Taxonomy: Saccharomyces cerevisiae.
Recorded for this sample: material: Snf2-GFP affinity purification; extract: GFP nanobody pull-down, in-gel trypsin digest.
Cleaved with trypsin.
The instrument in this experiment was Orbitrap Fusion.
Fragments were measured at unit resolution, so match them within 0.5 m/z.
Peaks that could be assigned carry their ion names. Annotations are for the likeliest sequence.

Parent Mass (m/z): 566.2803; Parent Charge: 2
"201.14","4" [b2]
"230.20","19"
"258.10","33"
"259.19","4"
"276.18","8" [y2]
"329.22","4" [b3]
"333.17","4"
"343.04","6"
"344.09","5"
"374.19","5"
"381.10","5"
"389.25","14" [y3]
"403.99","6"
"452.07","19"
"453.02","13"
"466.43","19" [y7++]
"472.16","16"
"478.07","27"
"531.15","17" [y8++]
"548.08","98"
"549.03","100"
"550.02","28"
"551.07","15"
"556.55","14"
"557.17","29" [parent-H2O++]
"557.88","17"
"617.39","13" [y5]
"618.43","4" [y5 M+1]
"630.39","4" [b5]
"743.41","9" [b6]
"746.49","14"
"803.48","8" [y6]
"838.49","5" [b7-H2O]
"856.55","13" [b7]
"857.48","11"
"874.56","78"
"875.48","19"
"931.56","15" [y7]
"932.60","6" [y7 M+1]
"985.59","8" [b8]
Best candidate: AEQE(+57.02)DIIEK (low, 50%); alternatively AE(+57.02)QEDIIEK (very low, 10%); alternatively AEQED(+57.02)IIEK (very low, 10%)
Too few site-determining ions to place the modification firmly.
Observed mass: 1130.546 Da